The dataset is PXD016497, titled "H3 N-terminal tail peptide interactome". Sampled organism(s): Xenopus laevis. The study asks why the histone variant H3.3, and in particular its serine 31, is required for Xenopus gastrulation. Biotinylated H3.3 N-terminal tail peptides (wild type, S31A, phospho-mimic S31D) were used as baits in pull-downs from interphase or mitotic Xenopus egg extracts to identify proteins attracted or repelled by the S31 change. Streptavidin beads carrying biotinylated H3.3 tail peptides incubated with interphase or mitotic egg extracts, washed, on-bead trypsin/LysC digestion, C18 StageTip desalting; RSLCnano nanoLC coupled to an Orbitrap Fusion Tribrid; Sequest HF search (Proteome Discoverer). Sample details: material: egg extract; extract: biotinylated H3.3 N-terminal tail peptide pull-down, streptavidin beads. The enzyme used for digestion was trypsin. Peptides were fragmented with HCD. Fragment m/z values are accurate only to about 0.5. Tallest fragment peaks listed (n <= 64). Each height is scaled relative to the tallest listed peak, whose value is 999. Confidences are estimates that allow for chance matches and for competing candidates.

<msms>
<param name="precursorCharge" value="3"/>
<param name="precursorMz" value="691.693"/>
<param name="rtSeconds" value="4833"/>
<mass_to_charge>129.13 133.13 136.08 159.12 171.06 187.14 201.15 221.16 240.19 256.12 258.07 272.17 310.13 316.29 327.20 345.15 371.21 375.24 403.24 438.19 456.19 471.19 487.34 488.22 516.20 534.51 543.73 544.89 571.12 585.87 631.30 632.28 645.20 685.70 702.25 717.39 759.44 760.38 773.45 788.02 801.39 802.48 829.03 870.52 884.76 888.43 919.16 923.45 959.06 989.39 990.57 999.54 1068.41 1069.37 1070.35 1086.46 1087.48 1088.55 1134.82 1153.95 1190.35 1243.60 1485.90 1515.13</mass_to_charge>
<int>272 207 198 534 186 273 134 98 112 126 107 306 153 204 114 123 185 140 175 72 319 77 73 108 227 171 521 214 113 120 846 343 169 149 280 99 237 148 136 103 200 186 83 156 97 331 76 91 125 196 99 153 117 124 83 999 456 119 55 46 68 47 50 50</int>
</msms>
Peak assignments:
136.08,imm. Y
159.12,a2
187.14,b2
256.12,a3
272.17,y2
316.29,y5^2
327.20,a4
371.21,y3
516.20,y4-18
543.73,y9^2
571.12,b6-18
631.30,y5
632.28,y5+i
685.70,precursor-18^3
702.25,b7
759.44,y6
760.38,y6+i
870.52,y7-18 or b9-18
888.43,y7 or b9
989.39,y8
990.57,y8+i
1086.46,y9
1087.48,y9+i
Best match: SVPASFLEGVPTEQPYVPR (98%)
Mods: none
Elemental formula: C95H145N23O29
Explained intensity: 58%
Cleavages seen: 8 of 18
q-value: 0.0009
Species: Xenopus laevis
Observed mass: 2072.057 Da